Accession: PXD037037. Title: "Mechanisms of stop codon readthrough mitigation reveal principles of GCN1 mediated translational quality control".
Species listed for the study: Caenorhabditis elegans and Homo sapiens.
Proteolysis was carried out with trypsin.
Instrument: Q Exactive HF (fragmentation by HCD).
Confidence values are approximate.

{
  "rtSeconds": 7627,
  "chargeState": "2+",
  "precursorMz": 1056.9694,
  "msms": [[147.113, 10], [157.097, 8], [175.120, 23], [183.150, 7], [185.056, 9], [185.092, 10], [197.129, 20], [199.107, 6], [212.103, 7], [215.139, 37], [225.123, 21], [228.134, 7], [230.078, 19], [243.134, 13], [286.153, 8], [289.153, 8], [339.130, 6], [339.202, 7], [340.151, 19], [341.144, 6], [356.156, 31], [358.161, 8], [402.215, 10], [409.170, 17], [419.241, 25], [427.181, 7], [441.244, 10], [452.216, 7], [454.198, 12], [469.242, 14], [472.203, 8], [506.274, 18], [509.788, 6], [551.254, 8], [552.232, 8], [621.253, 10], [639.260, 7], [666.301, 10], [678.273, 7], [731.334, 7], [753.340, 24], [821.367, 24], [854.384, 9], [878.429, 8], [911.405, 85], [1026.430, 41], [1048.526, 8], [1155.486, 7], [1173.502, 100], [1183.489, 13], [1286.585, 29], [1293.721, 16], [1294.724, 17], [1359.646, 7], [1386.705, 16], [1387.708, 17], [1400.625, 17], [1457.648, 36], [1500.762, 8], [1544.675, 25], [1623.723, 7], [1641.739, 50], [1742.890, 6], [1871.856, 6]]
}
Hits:
  EIDNPSGNIFDGTSC[+57.0215]SPFR	0.99
Modifications: carbamidomethylation on C15 | Molecular formula: C89H133N25O33S | Precursor mass error: +1.1 ppm | Backbone bonds with an ion: 16 of 18 | From protein: Fibrinogen C-terminal domain-containing protein (C49C8.5, Q18705) | Observed mass: 2111.924 Da | Order taken from the database: E1-I2, P17-F18
Ion assignments:
y1+ 175.120
y3+ 419.241
y4+ 506.274
y5+ 666.301
y6+ 753.340
y7+ 854.384
y8+ 911.405
y9+ 1026.430
y10+ 1173.502
y11+ 1286.585
y12+ 1400.625
y13+ 1457.648
y14+ 1544.675
y15+ 1641.739
y15++ 821.367
b2+ 243.134
b3+ 358.161
b4+ 472.203
y3-NH3+ 402.215
y10-H2O+ 1155.486
y15-H2O+ 1623.723
b2-H2O+ 225.123
b3-H2O+ 340.151
b4-H2O+ 454.198
b5-H2O+ 551.254
b5-NH3+ 552.232
b6-NH3+ 639.260
a2+ 215.139
int PS-CO 157.097
int PS 185.092
int NP 212.103
int NI 228.134
int DN 230.078
int NPSG 356.156
int PSGNI 469.242